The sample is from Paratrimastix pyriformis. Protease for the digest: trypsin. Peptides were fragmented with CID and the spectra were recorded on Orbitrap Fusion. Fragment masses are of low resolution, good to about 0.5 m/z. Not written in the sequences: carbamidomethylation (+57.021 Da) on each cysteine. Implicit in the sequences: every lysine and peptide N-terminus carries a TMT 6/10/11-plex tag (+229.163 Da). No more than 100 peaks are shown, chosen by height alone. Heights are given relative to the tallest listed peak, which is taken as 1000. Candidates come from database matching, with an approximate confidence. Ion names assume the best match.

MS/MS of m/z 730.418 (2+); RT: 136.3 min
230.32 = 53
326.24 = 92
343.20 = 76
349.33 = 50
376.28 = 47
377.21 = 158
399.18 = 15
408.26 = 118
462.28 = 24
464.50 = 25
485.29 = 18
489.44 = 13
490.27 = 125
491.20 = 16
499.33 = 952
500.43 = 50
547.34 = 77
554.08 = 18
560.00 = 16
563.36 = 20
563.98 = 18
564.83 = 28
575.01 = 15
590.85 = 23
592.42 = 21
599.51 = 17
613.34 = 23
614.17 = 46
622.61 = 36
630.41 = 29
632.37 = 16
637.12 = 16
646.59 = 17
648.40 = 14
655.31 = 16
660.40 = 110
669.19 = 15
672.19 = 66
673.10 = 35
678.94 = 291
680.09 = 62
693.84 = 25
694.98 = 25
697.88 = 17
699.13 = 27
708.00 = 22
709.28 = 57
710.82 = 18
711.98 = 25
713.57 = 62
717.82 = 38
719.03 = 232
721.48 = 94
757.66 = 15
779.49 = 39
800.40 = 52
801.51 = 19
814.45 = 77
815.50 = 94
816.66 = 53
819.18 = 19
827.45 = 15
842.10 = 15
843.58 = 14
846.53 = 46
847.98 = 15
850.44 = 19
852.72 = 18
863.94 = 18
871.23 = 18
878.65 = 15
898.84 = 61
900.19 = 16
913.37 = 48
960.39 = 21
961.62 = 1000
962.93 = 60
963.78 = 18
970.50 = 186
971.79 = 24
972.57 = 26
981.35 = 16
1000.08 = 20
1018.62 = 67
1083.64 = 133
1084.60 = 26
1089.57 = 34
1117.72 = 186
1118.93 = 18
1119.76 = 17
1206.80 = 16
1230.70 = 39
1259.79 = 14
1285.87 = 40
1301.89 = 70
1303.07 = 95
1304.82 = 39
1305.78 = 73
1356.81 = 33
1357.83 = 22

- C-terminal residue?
  Arginine, written R.

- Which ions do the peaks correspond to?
  343.20 = y3 +PAR | 499.33 = y5 +GV | 800.40 = y7 +WD | 970.50 = y9 +GL | 1083.64 = y10 +L | 377.21 = b1 +F | 490.27 = b2 +L | 547.34 = b3 +G | 660.40 = b4 +L | 846.53 = b5 +W | 961.62 = b6 +D | 1018.62 = b7 +G | 1117.72 = b8 +V | 326.24 = y3-NH3 | 349.33 = a1 | 462.28 = a2 | 721.48 = parent-H2O^2 | 491.20 = b2+i | 500.43 = y5+i | 801.51 = y7+i | 1084.60 = y10+i

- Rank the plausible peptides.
  1. FLGLWDGVPAR, 99%

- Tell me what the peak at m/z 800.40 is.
  The signal at m/z 800.40 is annotated y7: the last 7 residues (WDGVPAR), charge 1+.